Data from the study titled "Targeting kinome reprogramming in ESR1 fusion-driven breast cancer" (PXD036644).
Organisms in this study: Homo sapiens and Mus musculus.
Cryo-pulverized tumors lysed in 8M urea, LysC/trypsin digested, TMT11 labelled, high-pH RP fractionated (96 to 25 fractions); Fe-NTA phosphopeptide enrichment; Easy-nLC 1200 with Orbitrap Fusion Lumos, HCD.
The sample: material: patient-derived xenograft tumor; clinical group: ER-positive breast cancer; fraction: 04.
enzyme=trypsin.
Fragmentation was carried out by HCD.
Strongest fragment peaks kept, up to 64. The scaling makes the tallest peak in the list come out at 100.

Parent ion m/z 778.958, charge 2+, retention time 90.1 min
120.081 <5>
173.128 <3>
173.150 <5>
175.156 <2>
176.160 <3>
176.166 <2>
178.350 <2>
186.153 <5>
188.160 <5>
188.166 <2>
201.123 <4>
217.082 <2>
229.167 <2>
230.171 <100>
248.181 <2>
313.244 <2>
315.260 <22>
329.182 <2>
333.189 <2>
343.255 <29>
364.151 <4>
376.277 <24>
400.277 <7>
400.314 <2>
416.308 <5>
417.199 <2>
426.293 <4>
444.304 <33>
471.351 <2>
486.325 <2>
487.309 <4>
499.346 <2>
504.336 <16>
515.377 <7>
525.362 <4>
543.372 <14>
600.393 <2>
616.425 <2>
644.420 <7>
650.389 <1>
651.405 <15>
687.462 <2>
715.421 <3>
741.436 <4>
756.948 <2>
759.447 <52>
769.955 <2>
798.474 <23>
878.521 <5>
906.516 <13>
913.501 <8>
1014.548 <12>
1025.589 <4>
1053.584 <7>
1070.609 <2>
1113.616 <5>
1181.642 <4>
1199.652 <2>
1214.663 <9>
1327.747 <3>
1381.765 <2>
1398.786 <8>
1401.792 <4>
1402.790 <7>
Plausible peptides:
* (tmt)-LTVTDFFQK(tmt) [99%]
Explained intensity: 84%
Protein: Rhophilin-2 (RHPN2, Q8IUC4)
Protein positions: 490-498
Species: Homo sapiens
Measured neutral mass: 1555.901 Da
Stretches of unproven order: none
Marked peaks: 120.081 [imm F]; 173.128 [internal TV-28]; 201.123 [internal TV]; 217.082 [internal TD]; 230.171 [tag ion]; 315.260 [a1]; 343.255 [b1]; 364.151 [internal TDF]; 376.277 [y1]; 416.308 [a2]; 417.199 [internal TVTD]; 426.293 [b2-18]; 444.304 [b2]; 486.325 [y2-18]; 487.309 [y2-17]; 504.336 [y2]; 515.377 [a3]; 525.362 [b3-18]; 543.372 [b3]; 616.425 [a4]; 644.420 [b4]; 651.405 [y3]; 741.436 [b5-18]; 759.447 [b5]; 769.955 [parent-18^2+]; 798.474 [y4]; 878.521 [a6]; 906.516 [b6]; 913.501 [y5]; 1014.548 [y6]; 1025.589 [a7]; 1053.584 [b7]; 1113.616 [y7]; 1181.642 [b8]; 1214.663 [y8]